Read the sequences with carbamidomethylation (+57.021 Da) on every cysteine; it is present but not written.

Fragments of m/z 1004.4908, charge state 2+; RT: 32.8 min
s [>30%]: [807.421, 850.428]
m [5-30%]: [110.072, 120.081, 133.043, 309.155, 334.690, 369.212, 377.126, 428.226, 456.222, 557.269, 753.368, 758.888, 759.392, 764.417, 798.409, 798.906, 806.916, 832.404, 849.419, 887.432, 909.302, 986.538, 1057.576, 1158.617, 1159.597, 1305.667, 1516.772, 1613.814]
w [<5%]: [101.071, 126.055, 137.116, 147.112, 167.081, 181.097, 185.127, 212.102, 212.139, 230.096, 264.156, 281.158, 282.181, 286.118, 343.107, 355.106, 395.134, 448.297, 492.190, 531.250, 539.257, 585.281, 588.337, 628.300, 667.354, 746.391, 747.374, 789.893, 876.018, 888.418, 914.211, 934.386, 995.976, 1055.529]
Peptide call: FSCPPNFTAK[+8.0142]PPASESPR[+10.0083], firm, 99%
PTMs: a heavy SILAC label on K10 and a heavy SILAC label on R18; Elemental formula: C76[13C]12H132N18[15N]6O27S; Calculated monoisotopic mass: 2006.9639 Da; Precursor error: +1.6 ppm; Matched intensity: 75%; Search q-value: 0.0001; Protein: DNA-directed RNA polymerase I subunit RPA34 (POLR1G, O15446); Observed mass: 2006.967 Da
Annotated peaks: 185.13 y1; 282.18 y2; 369.21 y3; 585.28 y5; 753.37 y7; 850.43 y8; 986.54 y9; 1057.58 y10; 1158.62 y11; 1305.67 y12; 1516.77 y14; 758.89 y14^2; 1613.81 y15; 807.42 y15^2; 887.43 y16^2; 395.13 b3; 492.19 b4; 628.30 b11^2; 832.40 y8-18; 798.41 y15-18^2; 798.91 y15-17^2; 377.13 b3-18; 934.39 b8-17; 995.98 precursor-17^2; 212.10 internal-PN; 309.16 internal-PPN; 456.22 internal-PPNF; 531.25 internal-PNFTA; 557.27 internal-PPNFT; 120.08 F immonium; 133.04 C(cam) immonium; 759.39 y14^2 isotope

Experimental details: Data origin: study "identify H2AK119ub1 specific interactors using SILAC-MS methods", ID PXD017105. The sample analysed here came from Homo sapiens. Sample conditions: strain: HEK293T; material: nuclear extract pull-down; extract: mononucleosome pull-down, in-gel digest; bait: H2AK119ub1 mononucleosome and unmodified H2A mononucleosome mixed. Proteolysis: trypsin. Instrument = Q Exactive; fragmentation = HCD.